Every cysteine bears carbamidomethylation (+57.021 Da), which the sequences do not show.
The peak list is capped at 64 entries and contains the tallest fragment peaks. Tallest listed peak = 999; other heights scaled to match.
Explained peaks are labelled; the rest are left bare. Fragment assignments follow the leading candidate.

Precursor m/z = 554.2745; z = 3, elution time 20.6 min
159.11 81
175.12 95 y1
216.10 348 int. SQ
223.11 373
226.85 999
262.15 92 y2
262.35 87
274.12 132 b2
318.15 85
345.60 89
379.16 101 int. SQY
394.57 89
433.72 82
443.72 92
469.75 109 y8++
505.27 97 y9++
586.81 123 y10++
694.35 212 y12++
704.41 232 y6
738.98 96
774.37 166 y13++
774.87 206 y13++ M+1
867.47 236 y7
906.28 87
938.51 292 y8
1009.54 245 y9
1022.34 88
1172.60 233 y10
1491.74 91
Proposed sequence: LCSQYAAYGKEKSR
Assignment confidence: good, 85%
Not ruled out: ICSQYAAYGKEKSR - speculative, 10%
The sequence fits with Ile and with Leu.
Formula: C71H113N21O23S | Mass error: -1.3 ppm | Intensity explained: 56% | Stretches of unproven order: S3-Q4, G9-K12

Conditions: Taxonomy: Equus caballus. Experimental condition: health: non-pregnant; time: day 14 post-ovulation. Protease: trypsin. Fragmentation mode: HCD.